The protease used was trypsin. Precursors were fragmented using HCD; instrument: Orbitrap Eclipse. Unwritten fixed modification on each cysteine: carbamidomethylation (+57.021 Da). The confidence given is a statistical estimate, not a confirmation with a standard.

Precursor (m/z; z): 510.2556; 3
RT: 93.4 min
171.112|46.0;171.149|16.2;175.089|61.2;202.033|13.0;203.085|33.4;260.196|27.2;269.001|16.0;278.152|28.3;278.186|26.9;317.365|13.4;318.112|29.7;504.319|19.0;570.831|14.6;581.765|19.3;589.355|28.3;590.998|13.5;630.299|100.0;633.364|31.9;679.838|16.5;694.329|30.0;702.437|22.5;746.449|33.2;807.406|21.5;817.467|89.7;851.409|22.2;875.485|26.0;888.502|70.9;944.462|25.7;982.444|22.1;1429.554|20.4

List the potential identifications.
GLVPSMHLGDIMMK
Match confidence: fairly high

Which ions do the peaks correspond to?
m/z 278.152: y2
m/z 694.329: y6
m/z 807.406: y7
m/z 944.462: y8
m/z 581.765: y10^2+
m/z 630.299: y11^2+
m/z 679.838: y12^2+
m/z 171.112: b2
Another precursor seems to contribute: MADLSELLK [z=2] - b2 203.085, y2 260.196, b3 318.112, y5 589.355, y6 702.437, y7 817.467, y8 888.502